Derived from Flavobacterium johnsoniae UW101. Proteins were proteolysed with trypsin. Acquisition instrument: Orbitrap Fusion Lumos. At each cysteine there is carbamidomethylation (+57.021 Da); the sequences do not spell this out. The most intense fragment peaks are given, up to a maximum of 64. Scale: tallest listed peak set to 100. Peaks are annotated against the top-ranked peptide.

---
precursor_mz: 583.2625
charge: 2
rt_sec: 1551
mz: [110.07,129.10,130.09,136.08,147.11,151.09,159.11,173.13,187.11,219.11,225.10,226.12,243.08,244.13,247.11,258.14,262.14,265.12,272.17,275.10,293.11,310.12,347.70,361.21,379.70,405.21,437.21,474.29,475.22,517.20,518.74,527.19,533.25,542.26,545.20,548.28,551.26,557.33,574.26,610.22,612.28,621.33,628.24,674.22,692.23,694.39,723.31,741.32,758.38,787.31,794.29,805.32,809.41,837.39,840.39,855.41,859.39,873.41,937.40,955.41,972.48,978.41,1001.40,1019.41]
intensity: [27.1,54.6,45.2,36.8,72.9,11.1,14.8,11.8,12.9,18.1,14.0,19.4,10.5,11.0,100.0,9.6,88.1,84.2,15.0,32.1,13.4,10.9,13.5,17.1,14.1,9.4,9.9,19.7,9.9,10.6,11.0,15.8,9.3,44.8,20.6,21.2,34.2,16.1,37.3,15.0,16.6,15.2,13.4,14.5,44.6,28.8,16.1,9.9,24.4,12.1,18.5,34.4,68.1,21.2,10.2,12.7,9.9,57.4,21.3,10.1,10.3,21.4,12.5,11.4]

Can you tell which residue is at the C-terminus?
It is lysine (K).

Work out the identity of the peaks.
110.07 immonium H, 129.10 y1-18, 130.09 y1-17, 136.08 immonium Y, 147.11 y1, 244.13 y2-18, 262.14 y2, 265.12 a2, 275.10 b2-18, 293.11 b2, 347.70 y6-64^2, 361.21 y3, 379.70 y6^2, 405.21 y7-64^2, 437.21 y7^2, 474.29 y4, 475.22 internal M[Oxidation]LVD, 517.20 a4, 518.74 y8^2, 527.19 b4-18, 545.20 b4, 551.26 precursor-64^2, 557.33 y5-64, 574.26 precursor-18^2, 621.33 y5, 628.24 b5-64, 674.22 b5-18, 692.23 b5, 694.39 y6-64, 741.32 b6-64, 758.38 y6, 787.31 b6-18, 805.32 b6, 809.41 y7-64, 840.39 b7-64, 855.41 y7-18, 873.41 y7, 955.41 b8-64, 972.48 y8-64, 1001.40 b8-18, 1019.41 b8

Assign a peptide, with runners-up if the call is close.
[Acetyl]-SYDHM[Oxidation]LVDK
Conf.: 0.90

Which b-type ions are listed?
b2, b4, b5, b6 and b8.

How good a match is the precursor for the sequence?
m/z calculated: 583.2633. Resulting error: -1.4 ppm.

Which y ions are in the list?
y1, y2, y3, y4, y5, y6, y7 and y8.

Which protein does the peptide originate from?
Small ribosomal subunit protein uS10 (rpsJ, A5FMY2), residues 11 to 19.